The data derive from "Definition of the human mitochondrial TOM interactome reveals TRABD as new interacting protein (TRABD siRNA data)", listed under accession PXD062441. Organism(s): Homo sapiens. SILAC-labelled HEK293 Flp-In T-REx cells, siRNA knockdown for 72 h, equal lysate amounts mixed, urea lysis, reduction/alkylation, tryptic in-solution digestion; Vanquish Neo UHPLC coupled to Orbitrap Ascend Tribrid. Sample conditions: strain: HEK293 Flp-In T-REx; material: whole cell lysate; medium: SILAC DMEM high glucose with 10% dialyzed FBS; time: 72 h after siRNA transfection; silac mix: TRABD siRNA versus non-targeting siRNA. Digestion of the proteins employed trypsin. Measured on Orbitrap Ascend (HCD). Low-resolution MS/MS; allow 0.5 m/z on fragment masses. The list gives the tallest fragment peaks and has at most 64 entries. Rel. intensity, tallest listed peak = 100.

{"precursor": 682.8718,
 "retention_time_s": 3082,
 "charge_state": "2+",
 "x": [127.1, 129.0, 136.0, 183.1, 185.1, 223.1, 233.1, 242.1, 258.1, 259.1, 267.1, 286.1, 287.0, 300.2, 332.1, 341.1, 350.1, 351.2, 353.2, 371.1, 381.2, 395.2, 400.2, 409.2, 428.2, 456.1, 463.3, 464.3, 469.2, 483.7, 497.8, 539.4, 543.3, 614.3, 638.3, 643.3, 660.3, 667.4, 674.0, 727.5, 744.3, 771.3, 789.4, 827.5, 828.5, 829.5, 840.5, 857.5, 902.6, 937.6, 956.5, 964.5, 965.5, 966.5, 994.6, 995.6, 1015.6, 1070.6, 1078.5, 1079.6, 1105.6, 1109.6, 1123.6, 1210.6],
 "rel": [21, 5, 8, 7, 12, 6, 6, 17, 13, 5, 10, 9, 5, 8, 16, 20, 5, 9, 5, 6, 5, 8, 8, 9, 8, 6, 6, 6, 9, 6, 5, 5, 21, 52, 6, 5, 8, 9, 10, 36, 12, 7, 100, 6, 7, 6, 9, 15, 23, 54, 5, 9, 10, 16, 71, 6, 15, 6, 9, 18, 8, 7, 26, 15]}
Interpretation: AGIEGPLLASDVGR(+10.01)
Match probability: 99%
Molecular formula: C52[13C]6H99N13[15N]4O20; Share of listed intensity explained: 44%; Bond coverage: 10 of 13; Measured neutral mass: 1363.729 Da; Order not fixed by the main ion series: A1-G2, I3-E4, V12-G13
Ion assignments:
y10 994.6
y9 937.6
y6 614.3
y7 727.5
y11 or b12 1123.6
y5 543.3
y3 341.1
y2 or b3 242.1
y1 185.1
parent-H2O++ 674.0
y9++ 469.2
y8 840.5
b5 428.2
a5 400.2
y10 13C 995.6
b4 371.1
y4 456.1
b7 638.3
b4-H2O 353.2
b2 129.0
y10++ 497.8